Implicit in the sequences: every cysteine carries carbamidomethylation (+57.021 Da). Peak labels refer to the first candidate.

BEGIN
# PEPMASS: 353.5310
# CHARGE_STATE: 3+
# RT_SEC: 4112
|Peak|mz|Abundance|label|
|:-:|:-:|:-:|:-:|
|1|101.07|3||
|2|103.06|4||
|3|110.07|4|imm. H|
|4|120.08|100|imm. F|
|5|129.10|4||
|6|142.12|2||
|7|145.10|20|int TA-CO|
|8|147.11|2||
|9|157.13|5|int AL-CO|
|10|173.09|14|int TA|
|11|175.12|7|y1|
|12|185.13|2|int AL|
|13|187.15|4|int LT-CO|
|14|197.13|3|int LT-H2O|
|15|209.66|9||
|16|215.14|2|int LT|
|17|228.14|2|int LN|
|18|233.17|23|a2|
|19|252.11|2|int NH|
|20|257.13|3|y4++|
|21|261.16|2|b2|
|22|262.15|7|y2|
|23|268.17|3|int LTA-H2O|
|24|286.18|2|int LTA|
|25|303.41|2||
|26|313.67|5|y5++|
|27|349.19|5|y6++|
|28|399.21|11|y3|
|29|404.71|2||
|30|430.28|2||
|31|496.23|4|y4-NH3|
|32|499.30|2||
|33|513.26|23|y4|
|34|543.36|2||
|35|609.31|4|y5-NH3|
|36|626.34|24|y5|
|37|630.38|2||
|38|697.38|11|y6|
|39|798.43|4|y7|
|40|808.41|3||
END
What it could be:
- FLTALNHSR (99%)
Modified residues: none | Formula: C47H75N15O13 | Theoretical neutral mass: 1057.5669 Da | Backbone bonds with an ion: 7 of 8 | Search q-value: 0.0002 | Protein match: 2-oxoglutarate dehydrogenase, mitochondrial (Ogdh1, A8JNU6) | Protein positions: 965-973 | Organism: Drosophila melanogaster | Observed mass: 1057.571 Da | Residues whose order the peaks leave open: F1-L2

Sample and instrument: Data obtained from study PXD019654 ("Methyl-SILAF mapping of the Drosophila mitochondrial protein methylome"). This sample is of Drosophila melanogaster origin. Protease: trypsin. Fragmented using HCD.